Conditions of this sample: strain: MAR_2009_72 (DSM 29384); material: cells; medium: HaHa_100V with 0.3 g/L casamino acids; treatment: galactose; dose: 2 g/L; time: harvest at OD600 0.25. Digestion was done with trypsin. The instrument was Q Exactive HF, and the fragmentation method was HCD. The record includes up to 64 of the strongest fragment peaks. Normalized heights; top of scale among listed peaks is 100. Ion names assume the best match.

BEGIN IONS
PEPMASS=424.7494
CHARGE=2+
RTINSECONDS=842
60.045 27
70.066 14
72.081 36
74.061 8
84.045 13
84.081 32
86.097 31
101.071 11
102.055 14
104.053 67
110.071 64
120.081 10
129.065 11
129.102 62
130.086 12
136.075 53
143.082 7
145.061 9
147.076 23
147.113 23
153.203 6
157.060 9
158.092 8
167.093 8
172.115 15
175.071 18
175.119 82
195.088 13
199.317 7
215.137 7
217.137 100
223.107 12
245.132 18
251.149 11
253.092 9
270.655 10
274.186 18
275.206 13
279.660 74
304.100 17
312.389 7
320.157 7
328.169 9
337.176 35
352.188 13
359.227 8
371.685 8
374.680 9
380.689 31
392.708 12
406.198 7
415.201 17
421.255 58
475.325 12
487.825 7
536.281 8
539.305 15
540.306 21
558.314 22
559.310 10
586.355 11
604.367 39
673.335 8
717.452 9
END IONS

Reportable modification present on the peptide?
None to report.

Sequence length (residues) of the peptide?
Number of residues: 7.

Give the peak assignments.
147.113 (y1) | 275.206 (y2) | 475.325 (y4) | 604.367 (y5) | 717.452 (y6) | 359.227 (y6^2) | 245.132 (b2) | 129.102 (y1-H2O) | 130.086 (y1-NH3) | 586.355 (y5-H2O) | 217.137 (a2) | 72.081 (imm(V)) | 74.061 (imm(T)) | 84.045 (imm(E-H2O)) | 84.081 (imm(K-NH3)) | 86.097 (imm(L/I)) | 102.055 (imm(E)) | 104.053 (imm(M))

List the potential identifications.
MLETVKK
Assignment confidence: near certain

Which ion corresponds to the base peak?
m/z 217.137 represents a2, namely the first 2 residues (ML), charge 1+, minus CO.

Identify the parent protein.
Trehalose 6-phosphate synthase/phosphatase (SAMN05192545_1026, A0ABY0U859, Maribacter dokdonensis), residues 583 to 589; number of other genes with the same peptide: 1.

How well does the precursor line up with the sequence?
That is an error of +0.6 ppm, since the calculated m/z is 424.7491.